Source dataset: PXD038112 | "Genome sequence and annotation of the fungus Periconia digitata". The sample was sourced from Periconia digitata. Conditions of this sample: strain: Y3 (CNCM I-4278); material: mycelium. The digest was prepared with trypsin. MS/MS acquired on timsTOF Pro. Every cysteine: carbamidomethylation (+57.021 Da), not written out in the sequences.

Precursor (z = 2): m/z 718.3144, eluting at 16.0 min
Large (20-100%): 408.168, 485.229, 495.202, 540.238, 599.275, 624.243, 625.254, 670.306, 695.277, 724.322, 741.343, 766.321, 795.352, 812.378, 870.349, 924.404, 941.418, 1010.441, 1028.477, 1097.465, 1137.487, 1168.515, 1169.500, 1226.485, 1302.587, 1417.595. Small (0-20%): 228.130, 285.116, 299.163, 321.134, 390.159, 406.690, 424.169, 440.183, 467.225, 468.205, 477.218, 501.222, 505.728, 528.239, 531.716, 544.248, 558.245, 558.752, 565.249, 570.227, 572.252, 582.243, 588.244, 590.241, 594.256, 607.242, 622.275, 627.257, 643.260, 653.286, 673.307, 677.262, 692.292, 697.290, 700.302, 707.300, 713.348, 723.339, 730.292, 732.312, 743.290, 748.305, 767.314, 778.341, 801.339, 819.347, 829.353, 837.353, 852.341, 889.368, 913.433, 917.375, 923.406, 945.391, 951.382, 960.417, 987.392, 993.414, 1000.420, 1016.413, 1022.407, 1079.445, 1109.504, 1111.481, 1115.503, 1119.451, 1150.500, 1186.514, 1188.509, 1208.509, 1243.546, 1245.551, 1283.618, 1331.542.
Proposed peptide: NLADANAAAESSAGSS
Match confidence: high, 99%
Precursor mass error: -5.6 ppm
Explained intensity: 61%
Protein match: Mitochondrial ATP synthase epsilon chain domain-containing protein (PDIGIT_LOCUS4017, A0A9W4U750)
Residues: 58-73
Protein's organism: Periconia digitata
Measured neutral mass: 1434.614 Da
Residues whose order the peaks leave open: N1-L2, D4-A5
Fragment matches: {"228.130": "b2", "321.134": "y4", "390.159": "y5-H2O", "408.168": "y5", "467.225": "b5-H2O", "468.205": "b5-NH3", "485.229": "b5", "495.202": "y6", "582.243": "b6-NH3", "599.275": "b6", "624.243": "y7", "653.286": "b7-NH3", "670.306": "b7", "677.262": "y8-H2O", "695.277": "y8", "713.348": "a8", "723.339": "b8-H2O", "724.322": "b8-NH3", "741.343": "b8", "748.305": "y9-H2O", "766.321": "y9", "795.352": "b9-NH3", "812.378": "b9", "819.347": "y10-H2O", "837.353": "y10", "913.433": "a10", "923.406": "b10-H2O", "924.404": "b10-NH3", "941.418": "b10", "951.382": "y11", "1010.441": "b11-H2O", "1028.477": "b11", "1097.465": "b12-H2O", "1115.503": "b12", "1119.451": "y13-H2O", "1137.487": "y13", "1168.515": "b13-H2O", "1169.500": "b13-NH3", "1186.514": "b13", "1208.509": "y14", "1243.546": "b14"}